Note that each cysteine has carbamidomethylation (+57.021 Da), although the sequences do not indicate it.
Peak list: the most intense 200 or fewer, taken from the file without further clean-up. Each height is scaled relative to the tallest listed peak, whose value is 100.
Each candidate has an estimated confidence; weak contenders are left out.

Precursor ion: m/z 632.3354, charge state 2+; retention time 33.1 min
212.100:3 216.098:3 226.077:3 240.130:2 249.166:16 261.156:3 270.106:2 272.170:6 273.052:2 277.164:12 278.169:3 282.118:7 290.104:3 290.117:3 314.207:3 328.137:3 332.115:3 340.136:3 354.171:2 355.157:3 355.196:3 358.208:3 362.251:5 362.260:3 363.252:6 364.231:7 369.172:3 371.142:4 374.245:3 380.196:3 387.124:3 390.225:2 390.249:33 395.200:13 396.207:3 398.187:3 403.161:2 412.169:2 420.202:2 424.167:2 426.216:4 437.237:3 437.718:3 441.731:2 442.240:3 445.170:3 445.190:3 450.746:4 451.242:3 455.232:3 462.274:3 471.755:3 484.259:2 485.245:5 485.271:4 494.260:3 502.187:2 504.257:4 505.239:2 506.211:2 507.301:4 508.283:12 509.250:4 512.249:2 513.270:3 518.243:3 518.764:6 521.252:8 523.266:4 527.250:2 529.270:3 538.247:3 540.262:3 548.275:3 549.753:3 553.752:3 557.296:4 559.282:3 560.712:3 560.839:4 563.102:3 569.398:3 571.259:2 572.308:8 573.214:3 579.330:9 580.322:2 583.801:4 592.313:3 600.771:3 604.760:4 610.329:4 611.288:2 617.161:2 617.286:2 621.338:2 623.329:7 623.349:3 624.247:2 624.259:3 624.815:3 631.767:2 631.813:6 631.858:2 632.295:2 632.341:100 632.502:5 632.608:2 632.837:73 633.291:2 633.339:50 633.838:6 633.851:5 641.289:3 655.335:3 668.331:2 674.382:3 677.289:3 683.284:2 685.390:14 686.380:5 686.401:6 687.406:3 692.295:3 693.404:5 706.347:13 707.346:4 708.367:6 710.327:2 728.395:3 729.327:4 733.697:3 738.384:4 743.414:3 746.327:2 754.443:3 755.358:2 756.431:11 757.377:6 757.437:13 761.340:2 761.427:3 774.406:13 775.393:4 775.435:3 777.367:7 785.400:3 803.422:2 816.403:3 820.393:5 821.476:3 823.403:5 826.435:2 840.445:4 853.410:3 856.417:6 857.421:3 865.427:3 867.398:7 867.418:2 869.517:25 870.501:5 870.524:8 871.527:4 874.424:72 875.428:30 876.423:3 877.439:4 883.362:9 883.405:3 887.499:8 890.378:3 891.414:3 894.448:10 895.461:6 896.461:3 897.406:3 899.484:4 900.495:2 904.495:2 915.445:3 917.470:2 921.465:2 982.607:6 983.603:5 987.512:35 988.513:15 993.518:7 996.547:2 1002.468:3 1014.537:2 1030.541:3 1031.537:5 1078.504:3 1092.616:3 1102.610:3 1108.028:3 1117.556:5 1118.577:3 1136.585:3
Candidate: [+26.0157]-HLIPAANTGESK
Match probability: 0.80
Peak labels:
ion	m/z
y4	420.202
y5	521.252
y8	777.367
y9	874.424
y9^2	437.718
y10	987.512
y10^2	494.260
b2	277.164
b3	390.249
b7	743.414
b9^2	451.242
b10	1030.541
b11	1117.556
b11^2	559.282
y6-H2O	617.286
y9-H2O	856.417
y10-H2O^2	485.245
b9-H2O^2	442.240
a2	249.166
a3	362.251
prec-H2O^2	623.329
b2 M+1	278.169
y9-H2O M+1	857.421
y9 M+1	875.428
y10 M+1	988.513

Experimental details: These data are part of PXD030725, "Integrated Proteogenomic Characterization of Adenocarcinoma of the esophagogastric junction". Sample origin: Homo sapiens. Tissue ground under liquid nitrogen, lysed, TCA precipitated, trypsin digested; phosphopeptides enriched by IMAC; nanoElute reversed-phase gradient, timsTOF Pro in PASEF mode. Sample details: material: esophagogastric junction tissue. The digest was prepared with trypsin.